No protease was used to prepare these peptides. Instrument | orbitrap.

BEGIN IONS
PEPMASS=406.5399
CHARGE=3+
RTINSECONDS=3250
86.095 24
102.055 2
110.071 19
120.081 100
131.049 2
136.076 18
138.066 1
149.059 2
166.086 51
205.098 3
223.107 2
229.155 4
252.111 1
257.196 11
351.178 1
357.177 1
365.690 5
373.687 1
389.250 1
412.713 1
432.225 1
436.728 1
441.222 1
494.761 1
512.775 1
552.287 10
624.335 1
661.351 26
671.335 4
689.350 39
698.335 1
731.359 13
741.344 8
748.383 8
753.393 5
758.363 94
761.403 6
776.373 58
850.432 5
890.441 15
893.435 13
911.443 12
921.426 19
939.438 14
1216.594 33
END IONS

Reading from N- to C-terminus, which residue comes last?
Phenylalanine (F)

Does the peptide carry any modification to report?
Nope.

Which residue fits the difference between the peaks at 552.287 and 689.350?
The observed gap, 137.063, agrees with the residue mass of histidine (H), 137.059.

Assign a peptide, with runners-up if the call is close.
SPRPNHSYIF
Confidence in the match: confident
Lower-ranked matches: none close

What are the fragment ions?
86.10: L/I immonium, 110.07: H immonium, 120.08: F immonium, 136.08: Y immonium, 166.09: y1+, 552.29: b5+, 661.35: a6+, 671.34: b6-H2O+, 689.35: b6+, 748.38: a7+, 758.36: b7-H2O+, 776.37: b7+, 911.44: a8+, 921.43: b8-H2O+, 939.44: b8+

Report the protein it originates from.
Protein FAM117A (FAM117A, Q9C073), residues 327 to 336.

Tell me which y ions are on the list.
y1.